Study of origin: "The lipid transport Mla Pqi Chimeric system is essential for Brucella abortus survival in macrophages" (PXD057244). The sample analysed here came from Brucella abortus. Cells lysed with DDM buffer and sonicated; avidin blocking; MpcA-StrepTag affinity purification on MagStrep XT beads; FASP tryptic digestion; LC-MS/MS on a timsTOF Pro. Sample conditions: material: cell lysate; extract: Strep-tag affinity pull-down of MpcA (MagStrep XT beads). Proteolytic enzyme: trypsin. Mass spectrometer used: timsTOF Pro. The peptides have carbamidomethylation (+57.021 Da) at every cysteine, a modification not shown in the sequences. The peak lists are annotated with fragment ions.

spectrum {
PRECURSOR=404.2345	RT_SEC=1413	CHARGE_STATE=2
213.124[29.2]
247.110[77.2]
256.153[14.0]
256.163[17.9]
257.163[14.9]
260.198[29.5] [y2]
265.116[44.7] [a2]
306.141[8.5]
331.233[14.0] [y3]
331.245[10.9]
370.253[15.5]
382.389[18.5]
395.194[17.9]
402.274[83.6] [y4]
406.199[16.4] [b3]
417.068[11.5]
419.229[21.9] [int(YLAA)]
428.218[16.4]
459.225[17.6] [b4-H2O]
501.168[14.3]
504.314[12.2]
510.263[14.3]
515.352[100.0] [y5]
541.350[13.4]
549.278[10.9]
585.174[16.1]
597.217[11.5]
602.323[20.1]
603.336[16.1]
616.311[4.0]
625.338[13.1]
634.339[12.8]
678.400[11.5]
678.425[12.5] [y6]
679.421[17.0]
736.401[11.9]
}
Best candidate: EYLAAIK
Estimated probability: 99%
Modifications: none | Elemental formula: C38H62N8O11 | Calculated mass: 806.4538 Da | Matched intensity: 43% | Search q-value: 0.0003 | Protein's organism: Brucella abortus | Measured neutral mass: 806.454 Da